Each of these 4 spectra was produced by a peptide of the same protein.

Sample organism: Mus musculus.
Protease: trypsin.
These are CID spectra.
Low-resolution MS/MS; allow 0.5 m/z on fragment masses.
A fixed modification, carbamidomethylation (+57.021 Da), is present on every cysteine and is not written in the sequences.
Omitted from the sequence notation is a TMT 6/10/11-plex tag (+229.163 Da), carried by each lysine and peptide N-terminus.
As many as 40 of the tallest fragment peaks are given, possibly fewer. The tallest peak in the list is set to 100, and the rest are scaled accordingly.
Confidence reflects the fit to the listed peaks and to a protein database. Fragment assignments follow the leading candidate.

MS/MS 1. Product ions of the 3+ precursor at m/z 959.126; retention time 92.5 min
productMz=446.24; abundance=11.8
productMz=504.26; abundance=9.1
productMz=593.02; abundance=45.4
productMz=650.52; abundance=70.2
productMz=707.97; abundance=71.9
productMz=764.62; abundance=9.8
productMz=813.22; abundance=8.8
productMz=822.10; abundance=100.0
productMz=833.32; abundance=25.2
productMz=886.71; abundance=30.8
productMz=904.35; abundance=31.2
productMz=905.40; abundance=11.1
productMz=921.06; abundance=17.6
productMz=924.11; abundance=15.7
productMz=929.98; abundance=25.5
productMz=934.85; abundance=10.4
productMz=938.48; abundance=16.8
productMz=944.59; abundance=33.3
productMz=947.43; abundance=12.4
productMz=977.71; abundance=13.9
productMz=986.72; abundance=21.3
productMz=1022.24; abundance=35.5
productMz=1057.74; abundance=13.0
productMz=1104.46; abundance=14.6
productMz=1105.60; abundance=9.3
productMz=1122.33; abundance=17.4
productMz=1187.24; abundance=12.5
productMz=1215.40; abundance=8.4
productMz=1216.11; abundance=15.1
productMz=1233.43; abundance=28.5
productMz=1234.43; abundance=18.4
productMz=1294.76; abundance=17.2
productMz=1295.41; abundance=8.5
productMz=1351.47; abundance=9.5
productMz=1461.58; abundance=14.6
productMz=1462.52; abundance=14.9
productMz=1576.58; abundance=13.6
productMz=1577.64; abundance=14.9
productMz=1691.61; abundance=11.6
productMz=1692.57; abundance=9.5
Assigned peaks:
y4	504.26
y7 +AEE	833.32
y8 +A	904.35
y10 +SL	1104.46
y11 +E	1233.43
y13 +LD	1461.58
y14 +D	1576.58
y15 +D	1691.61
b2 +TD	446.24
b9++	593.02
b10++ +D	650.52
b11++ +D	707.97
b12++ +L	764.62
b13++ +D	822.10
b14++ +E	886.71
b15++ +S	929.98
b16++ +L	986.72
b17++ +A	1022.24
b18++ +A	1057.74
b19++ +E	1122.33
b22++ +ESE	1294.76
b23++ +L	1351.47
b15-H2O++	921.06
y22++ or y11-H2O	1215.40
y8 M+1	905.40
y10 M+1	1105.60
y11 M+1	1234.43
y13 M+1	1462.52
y14 M+1	1577.64
y15 M+1	1692.57
ID: TDRTPATPDDDLDESLAAEESELR
Estimated probability: 99%

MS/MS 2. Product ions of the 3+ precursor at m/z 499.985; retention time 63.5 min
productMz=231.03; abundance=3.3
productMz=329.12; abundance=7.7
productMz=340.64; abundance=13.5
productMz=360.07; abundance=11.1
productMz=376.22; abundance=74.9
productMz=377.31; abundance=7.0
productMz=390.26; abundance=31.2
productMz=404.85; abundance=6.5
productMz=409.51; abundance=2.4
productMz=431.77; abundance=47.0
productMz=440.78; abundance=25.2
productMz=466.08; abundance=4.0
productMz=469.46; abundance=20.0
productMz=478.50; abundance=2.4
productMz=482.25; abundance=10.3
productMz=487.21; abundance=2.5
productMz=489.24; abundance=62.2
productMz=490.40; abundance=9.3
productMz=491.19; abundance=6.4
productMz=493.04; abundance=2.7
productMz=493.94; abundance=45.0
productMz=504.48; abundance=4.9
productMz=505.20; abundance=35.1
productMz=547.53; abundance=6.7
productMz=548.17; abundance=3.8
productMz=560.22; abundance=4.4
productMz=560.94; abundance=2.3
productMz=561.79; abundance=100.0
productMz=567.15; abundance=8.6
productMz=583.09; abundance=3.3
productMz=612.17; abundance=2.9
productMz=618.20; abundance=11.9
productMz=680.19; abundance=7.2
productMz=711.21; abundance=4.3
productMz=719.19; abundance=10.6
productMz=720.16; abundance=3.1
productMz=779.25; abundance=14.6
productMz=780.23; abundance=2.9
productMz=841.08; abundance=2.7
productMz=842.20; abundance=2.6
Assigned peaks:
y1 +K	376.22
y2 +L	489.24
y3 +E	618.20
y4 +T	719.19
y4++	360.07
y5++ +V	409.51
y6++ +L	466.08
b3 +HTV	567.15
b4 +L	680.19
b4++	340.64
b5 +V	779.25
b5++	390.26
b6++ +T	440.78
b7++ +E	505.20
b8++ +L	561.79
b6-H2O++	431.77
p-H2O+++	493.94
y1 M+1	377.31
y2 M+1	490.40
y4 M+1	720.16
b5 M+1	780.23
ID: HTVLVTELK
Estimated probability: 99%

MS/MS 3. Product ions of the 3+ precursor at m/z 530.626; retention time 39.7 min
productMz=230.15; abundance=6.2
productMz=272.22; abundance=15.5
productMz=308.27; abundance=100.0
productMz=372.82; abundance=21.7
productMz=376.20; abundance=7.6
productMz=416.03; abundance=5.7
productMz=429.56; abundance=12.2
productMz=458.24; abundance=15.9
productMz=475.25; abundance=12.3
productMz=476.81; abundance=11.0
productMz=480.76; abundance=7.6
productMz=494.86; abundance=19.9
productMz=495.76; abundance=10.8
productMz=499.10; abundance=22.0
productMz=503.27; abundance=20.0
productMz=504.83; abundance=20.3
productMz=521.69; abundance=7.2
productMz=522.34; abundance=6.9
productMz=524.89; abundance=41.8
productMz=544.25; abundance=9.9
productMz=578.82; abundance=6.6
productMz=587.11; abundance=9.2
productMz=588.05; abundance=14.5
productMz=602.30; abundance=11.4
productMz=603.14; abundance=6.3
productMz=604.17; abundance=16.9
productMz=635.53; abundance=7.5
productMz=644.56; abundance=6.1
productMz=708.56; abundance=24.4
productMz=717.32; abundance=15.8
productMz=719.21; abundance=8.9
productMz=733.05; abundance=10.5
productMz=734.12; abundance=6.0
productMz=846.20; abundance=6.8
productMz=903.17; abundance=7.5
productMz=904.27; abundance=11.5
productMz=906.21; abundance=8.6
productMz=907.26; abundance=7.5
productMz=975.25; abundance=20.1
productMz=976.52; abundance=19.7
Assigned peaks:
y3 +LQR	416.03
y4 +S	503.27
y5 +V	602.30
y7 +LM	846.20
y8 +E	975.25
b3++ +RND	308.27
b4++ +E	372.82
b5++ +L	429.56
b6++ +M	494.86
b7++ +V	544.25
b8++ +S	588.05
b9++ +L	644.56
b10++ +Q	708.56
b8-H2O++	578.82
p-H2O+++	524.89
ID: RNDELMVSLQR
Estimated probability: 99%

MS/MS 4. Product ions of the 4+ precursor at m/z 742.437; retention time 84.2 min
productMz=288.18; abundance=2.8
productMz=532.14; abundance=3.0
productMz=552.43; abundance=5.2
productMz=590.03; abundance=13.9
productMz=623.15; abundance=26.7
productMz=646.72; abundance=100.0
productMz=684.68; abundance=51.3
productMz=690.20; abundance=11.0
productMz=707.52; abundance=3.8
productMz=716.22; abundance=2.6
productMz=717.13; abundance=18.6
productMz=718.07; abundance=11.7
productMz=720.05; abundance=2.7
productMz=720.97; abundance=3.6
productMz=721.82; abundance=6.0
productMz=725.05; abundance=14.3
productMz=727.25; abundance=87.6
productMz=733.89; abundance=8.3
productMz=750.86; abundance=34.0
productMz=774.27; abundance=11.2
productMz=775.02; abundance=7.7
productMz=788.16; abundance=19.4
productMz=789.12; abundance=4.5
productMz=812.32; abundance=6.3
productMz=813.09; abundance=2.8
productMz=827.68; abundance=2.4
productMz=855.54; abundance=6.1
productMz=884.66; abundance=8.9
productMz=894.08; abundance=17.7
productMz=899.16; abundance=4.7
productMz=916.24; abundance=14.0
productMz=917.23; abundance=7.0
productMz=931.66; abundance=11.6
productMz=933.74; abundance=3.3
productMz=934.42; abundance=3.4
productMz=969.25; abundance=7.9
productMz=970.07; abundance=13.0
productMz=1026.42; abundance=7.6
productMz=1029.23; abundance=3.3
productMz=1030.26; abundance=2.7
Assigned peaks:
y2 +LR	288.18
y4 +ED	532.14
y6 +AN	717.13
y7 +A	788.16
y8 +Q	916.24
y9 +L	1029.23
b10++	884.66
b10+++	590.03
b12++ +VA	970.07
b12+++	646.72
b13+++ +L	684.68
b14+++ +Q	727.25
b15+++ +A	750.86
b16+++ +A	774.27
b19+++ +NED	894.08
b20+++ +L	931.66
y8-NH3	899.16
b11+++ or b5++	623.15
y7 M+1	789.12
y8 M+1	917.23
y9 M+1	1030.26
ID: NKGEKPEALIVALQAANEDLR
Estimated probability: 99%

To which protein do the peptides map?
Janus kinase and microtubule interacting protein 2 (Jakmip2, D3YXK0).

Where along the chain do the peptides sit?
NKGEKPEALIVALQAANEDLR (7-27), HTVLVTELK (66-74), RNDELMVSLQR (336-346), TDRTPATPDDDLDESLAAEESELR (454-477).

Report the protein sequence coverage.
Coverage by residue: 65 of 820 (8%).